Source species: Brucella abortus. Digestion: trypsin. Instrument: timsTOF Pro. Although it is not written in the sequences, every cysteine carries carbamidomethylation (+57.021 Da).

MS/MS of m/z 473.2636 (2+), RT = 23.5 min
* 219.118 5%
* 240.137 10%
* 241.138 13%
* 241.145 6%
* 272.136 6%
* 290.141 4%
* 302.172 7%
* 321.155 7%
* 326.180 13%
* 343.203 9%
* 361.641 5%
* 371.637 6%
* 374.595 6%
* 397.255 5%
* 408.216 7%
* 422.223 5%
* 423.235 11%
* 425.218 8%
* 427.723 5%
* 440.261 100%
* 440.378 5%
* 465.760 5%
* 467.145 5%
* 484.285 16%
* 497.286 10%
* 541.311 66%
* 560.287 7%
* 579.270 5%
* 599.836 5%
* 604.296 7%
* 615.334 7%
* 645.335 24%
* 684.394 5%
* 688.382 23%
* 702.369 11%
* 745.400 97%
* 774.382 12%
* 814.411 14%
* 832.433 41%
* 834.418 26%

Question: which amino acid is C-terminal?
R, that is, arginine.

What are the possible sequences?
LSGFTPPAR
Confidence in the match: 99%
Also possible: -

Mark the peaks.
[(240.14, "b3-H2O"), (326.18, "y3-NH3"), (423.24, "y4-NH3"), (440.26, "y4"), (541.31, "y5"), (688.38, "y6"), (745.40, "y7"), (832.43, "y8")]

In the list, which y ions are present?
y4, y5, y6, y7 and y8.

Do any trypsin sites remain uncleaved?
Zero.

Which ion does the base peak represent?
At m/z 440.261 the ion is y4, which denotes the last 4 residues (PPAR), charge 1+.